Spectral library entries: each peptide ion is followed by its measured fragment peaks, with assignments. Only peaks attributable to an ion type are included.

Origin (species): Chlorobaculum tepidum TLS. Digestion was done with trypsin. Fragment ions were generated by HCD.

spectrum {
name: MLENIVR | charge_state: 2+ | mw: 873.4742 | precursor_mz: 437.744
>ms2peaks
215.139(0.07) (int LE-CO);
217.137(0.92) (a_2);
225.123(0.19) (int LE-H2O);
226.083(0.04) (int EN-H2O);
243.133(0.06) (int LE);
244.093(0.11) (int EN);
245.132(0.13) (b_2);
257.161(0.08) (y_2-NH3);
274.188(0.10) (y_2);
339.166(0.03) (int LEN-H2O);
357.177(0.11) (int LEN);
387.271(0.05) (y_3);
456.243(0.03) (int ENIV);
470.261(0.03) (int LENI);
484.289(0.03) (y_4-NH3);
501.315(0.36) (y_4);
612.346(0.13) (y_5-H2O);
613.337(0.06) (y_5-NH3);
630.357(1.00) (y_5);
743.440(0.52) (y_6)
}
Chance of being right: 0.99

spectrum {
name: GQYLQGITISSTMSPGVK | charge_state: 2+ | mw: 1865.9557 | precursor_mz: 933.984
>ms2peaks
186.087(1.00) (b_2);
187.144(0.08) (int IT-CO);
215.139(0.08) (int IT);
242.149(0.10) (int LQ);
249.160(0.19) (int YL-CO);
254.150(0.18) (int PGV);
277.154(0.14) (int YL);
299.172(0.15) (int LQG);
349.151(0.59) (b_3);
400.256(0.85) (y_4);
405.214(0.07) (int QYL);
462.236(0.14) (b_4);
487.288(0.34) (y_5);
618.331(0.11) (y_6);
806.411(0.10) (y_8);
893.438(0.39) (y_9);
1006.522(0.15) (y_10);
1107.572(0.67) (y_11);
1277.675(0.45) (y_13);
1388.706(0.14) (y_14-NH3)
}
Chance of being right: 0.99

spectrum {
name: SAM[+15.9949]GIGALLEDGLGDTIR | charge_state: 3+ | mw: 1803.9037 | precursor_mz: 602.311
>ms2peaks
228.134(0.29) (int GIG);
363.133(0.07) (b_4);
389.250(0.32) (y_3);
448.221(0.11) (a_5);
476.218(0.10) (b_5);
504.277(0.18) (y_4);
515.229(0.08) (b_6-H2O);
540.277(0.12) (b_7-CH4SO);
561.299(1.00) (y_5);
586.265(0.21) (b_7-H2O);
604.277(0.25) (b_7);
653.362(0.15) (b_8-CH4SO);
674.382(0.17) (y_6);
699.349(0.12) (b_8-H2O);
717.360(0.29) (b_8);
731.404(0.55) (y_7);
846.431(0.67) (y_8);
957.463(0.20) (y_9-H2O);
975.472(0.42) (y_9);
1088.560(0.08) (y_10)
}
Chance of being right: 0.99

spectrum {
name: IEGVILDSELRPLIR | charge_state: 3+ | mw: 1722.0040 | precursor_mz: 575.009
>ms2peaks
187.072(0.05) (int EG);
201.123(0.10) (int LD-CO);
215.139(0.41) (a_2);
229.118(0.08) (int LD);
243.134(0.27) (b_2);
270.181(0.05) (int GVI);
300.156(0.11) (b_3);
384.267(0.06) (y_6(2+));
492.304(0.36) (y_8(2+));
498.339(0.10) (y_4);
549.818(0.09) (y_9(2+));
606.358(0.28) (y_10(2+));
662.901(0.56) (y_11(2+));
712.433(0.12) (y_12(2+));
740.946(1.00) (y_13(2+));
796.463(0.07) (y_14-H2O(2+));
805.467(0.43) (y_14(2+));
1081.601(0.07) (y_9-NH3)
}
Chance of being right: 0.99